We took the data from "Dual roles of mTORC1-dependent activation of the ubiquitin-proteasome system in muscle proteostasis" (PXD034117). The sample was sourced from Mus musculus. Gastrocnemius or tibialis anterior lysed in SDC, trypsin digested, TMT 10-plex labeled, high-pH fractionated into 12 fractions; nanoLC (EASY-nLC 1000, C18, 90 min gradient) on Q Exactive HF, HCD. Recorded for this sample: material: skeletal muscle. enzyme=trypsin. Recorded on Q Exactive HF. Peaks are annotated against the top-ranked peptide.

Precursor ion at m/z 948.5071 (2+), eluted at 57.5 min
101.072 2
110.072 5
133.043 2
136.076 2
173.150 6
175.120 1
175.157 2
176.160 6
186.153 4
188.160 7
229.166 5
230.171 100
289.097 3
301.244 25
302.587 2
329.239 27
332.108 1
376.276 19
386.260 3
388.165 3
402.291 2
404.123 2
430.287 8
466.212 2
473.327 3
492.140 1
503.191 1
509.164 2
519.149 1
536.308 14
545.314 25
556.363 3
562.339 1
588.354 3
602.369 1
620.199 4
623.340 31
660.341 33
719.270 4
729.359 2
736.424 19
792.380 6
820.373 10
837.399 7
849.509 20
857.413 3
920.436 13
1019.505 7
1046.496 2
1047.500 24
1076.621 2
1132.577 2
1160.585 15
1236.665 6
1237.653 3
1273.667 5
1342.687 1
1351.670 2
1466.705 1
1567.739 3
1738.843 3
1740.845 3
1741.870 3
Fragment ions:
y1: 376.276
y2: 536.308
y3: 623.340
y4: 736.424
y5: 849.509
y8: 1236.665
b1: 329.239
b2: 430.287
b3: 545.314
b4: 660.341
b5: 820.373
b7: 1047.500
b8: 1160.585
b9: 1273.667
b10-H2O: 1342.687
a1: 301.244
a2: 402.291
a5: 792.380
a7: 1019.505
int. C(+57.02)Q: 289.097
int. TDD: 332.108
int. C(+57.02)QV: 388.165
int. DC(+57.02)Q: 404.123
int. TDDC(+57.02): 492.140
int. DC(+57.02)QV: 503.191
int. DDC(+57.02)Q: 519.149
immonium Q: 101.072
immonium C(cam): 133.043
cleaved tag: 230.171
First choice: (+229.16)-VTDDC(+57.02)QVLLSC(+57.02)K(+229.16) (confidence 0.99)
Mods: a TMT 6/10/11-plex tag on the N-terminus, carbamidomethylation on C5, carbamidomethylation on C11 and a TMT 6/10/11-plex tag on K12; Chemical formula: C74[13C]8H140N18[15N]2O26S2; Precursor error: +5.2 ppm; Backbone bonds with an ion: 10 of 11; Protein's organism: Mus musculus